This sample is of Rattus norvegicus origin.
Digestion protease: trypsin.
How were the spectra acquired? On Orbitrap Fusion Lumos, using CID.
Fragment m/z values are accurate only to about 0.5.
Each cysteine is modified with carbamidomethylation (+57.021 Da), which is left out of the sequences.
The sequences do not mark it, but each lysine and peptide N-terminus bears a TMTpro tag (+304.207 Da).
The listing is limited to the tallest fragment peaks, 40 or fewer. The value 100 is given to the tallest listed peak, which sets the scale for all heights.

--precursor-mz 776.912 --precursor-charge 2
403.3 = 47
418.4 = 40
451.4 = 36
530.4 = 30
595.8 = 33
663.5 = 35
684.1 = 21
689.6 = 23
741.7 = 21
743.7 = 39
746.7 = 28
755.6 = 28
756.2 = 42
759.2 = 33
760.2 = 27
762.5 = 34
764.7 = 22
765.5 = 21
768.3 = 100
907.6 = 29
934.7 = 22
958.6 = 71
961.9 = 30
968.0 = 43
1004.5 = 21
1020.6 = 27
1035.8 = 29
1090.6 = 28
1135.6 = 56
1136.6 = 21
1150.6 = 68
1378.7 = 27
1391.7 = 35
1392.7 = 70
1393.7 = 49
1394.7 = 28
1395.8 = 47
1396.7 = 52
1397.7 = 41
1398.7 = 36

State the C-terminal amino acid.
R, that is, arginine.

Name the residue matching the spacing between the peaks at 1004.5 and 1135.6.
That is a gap of 131.1, so it matches methionine (M) (residue mass 131.0).

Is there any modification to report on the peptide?
No modifications to list.

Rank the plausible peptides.
LMNLMQDVER [0.99]

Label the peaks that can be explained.
403.3 -> y3, 418.4 -> b1, 663.5 -> b3, 768.3 -> parent-H2O^2+, 907.6 -> b5, 1004.5 -> y8, 1035.8 -> b6, 1135.6 -> y9, 1136.6 -> y9 iso1, 1150.6 -> b7, 1378.7 -> b9

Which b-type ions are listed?
b1, b3, b5, b6, b7 and b9.

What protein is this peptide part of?
procollagen galactosyltransferase (Colgalt1, A6K9X0), residues 443 to 452.

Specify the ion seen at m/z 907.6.
m/z: 907.6 | Ion: b5 | Description: the first 5 residues (LMNLM), charge 1+